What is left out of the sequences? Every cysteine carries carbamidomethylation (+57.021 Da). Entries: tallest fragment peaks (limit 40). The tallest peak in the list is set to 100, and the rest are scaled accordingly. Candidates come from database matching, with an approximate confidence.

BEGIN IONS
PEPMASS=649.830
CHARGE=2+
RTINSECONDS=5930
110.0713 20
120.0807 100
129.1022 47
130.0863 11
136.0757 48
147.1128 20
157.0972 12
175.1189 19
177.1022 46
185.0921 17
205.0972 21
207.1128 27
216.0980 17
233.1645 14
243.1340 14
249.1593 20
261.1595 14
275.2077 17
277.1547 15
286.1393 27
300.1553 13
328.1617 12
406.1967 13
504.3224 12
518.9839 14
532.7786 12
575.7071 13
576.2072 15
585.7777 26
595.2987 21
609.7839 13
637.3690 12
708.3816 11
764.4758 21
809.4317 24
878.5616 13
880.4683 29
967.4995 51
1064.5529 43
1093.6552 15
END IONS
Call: AYPSATISWFR, 99%
Chemical formula: C62H87N15O16
Calculated mass: 1297.6455 Da
Intensity explained: 46%
Bond coverage: 7 of 10
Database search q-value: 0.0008
Organism: Bos taurus
Peptide ends: one end was not made by the enzyme
Order taken from the database: A1-Y2, S8-F10
Labelled peaks: 120.08: imm F | 967.50: y8 | 136.08: imm Y | 1064.55: y9 | 880.47: y7 | 207.11: a2 | 809.43: y6 | 595.30: y4 | 175.12: y1 | 185.09: PS internal | 532.78: y9++ | 157.10: PS-CO internal | 708.38: y5

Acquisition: The sample comes from Bos taurus. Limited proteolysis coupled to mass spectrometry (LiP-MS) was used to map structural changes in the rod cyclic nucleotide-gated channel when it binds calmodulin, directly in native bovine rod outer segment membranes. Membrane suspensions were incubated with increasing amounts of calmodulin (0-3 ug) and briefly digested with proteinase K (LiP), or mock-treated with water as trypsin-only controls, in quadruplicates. Digestion protease: trypsin. Spectra from Orbitrap Exploris 480, fragmentation method HCD.